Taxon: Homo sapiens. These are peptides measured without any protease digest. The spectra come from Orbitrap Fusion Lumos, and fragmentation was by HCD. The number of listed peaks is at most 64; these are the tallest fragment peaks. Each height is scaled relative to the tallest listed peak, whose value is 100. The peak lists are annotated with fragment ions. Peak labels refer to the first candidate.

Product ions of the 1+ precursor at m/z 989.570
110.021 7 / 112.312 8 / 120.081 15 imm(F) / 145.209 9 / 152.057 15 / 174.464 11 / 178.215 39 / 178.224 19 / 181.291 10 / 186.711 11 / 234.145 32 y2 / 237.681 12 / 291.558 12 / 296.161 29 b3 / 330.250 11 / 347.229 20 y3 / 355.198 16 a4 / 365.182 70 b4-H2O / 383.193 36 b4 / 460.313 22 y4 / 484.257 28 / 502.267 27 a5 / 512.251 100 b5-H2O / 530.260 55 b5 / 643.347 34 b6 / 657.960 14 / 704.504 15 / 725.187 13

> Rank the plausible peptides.
[-17.0265]-QIASFLLSK
Probability: 99%
Other contenders: n/a

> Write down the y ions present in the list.
y2, y3 and y4.

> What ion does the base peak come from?
Ion: b5-H2O. m/z: 512.251. Corresponds to the first 5 residues (QIASF), charge 1+ after loss of water.

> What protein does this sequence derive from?
Inositol 1,4,5-trisphosphate receptor-interacting protein (ITPRIP, Q8IWB1), residues 410 to 418.

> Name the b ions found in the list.
b3, b4, b5 and b6.